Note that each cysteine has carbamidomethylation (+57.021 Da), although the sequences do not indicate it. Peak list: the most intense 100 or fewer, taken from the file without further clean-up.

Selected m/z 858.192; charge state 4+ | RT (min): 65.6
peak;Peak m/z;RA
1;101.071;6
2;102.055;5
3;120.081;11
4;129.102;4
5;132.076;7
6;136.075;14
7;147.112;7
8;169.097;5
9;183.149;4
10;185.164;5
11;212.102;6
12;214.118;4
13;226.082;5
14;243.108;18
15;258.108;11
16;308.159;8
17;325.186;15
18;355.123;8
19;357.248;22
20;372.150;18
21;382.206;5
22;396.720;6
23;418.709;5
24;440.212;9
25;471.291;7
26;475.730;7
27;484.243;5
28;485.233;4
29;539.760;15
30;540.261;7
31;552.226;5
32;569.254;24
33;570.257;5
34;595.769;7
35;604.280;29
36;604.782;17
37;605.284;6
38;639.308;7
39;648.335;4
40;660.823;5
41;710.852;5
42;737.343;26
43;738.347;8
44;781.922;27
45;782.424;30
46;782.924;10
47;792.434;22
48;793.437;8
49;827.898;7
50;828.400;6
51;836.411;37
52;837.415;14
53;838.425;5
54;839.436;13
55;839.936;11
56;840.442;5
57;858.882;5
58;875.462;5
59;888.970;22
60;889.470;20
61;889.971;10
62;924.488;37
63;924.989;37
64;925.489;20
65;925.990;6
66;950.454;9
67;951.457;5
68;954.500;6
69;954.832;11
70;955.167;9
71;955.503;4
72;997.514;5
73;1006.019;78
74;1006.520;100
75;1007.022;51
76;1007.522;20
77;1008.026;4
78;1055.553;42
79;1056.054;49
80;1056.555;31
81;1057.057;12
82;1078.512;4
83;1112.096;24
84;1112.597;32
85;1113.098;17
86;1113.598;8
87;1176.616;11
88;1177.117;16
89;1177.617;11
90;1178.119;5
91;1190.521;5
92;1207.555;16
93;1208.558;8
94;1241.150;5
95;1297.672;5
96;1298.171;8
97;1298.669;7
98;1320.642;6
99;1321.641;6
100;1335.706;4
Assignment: PNIDEPAVNQELVYAVDARPVEAFPSHNPIK
Match confidence: 40%
Also possible: NPIDEPAVNQELVYAVDARPVEAFPSHNPIK - 30%; anything else - 30%
Fragment assignments under the best match:
y18^2+i	1006.520
y18^2	1006.019
y18^2+2i	1007.022
y19^2+i	1056.054
y19^2	1055.553
y17^2	924.488
b8	836.411
y17^2+i	924.989
y20^2+i	1112.597
y19^2+2i	1056.555
y14^2+i	782.424
y14^2	781.922
b7	737.343
b5	569.254
y20^2	1112.096
y16^2	888.970
y3	357.248
y7	792.434
y16^2+i	889.470
y17^2+2i	925.489
y18^2+3i	1007.522
internal NQE	372.150
internal NQ	243.108
y20^2+2i	1113.098
b11	1207.555
y21^2+i	1177.117
b3	325.186
Imm-Y	136.075
b8+i	837.415
y15^2	839.436
y19^2+3i	1057.057
internal QE	258.108
y15^2+i	839.936
y21^2	1176.616
Imm-F	120.081
y26^3+i	954.832
y21^2+2i	1177.617
y16^2+2i	889.971
y14^2+2i	782.924
b9	950.454
y26^3+2i	955.167
b4	440.212
b11+i	1208.558
y20^2+3i	1113.598
y7+i	793.437
b7+i	738.347
y23^2+i	1298.171
b3-NH3	308.159
y4	471.291
internal PAVNQE	639.308
y1	147.112
y23^2+2i	1298.669
y17^2+3i	925.990
b12	1320.642
y26^3	954.500
b2	212.102
b12+i	1321.641
y7^2	396.720
Imm-Q	101.071
b8+2i	838.425
b5-NH3	552.226
b11-NH3	1190.521
y23^2	1297.672
internal PA	169.097
y27^3	997.514
b9+i	951.457
b5+i	570.257
y15^2+2i	840.442
internal PAVN	382.206
y21^2+3i	1178.119
Imm-E	102.055
internal VN	214.118
b10	1078.512
y12	1335.706
y26^3+3i	955.503
y1-H2O	129.102
internal NQEL	485.233

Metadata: Material from Actinia fragacea was analysed. Sample conditions: material: nematocysts; extract: SDT buffer protein extract, trypsin digest. Enzyme: trypsin. Instrument used: Q Exactive HF.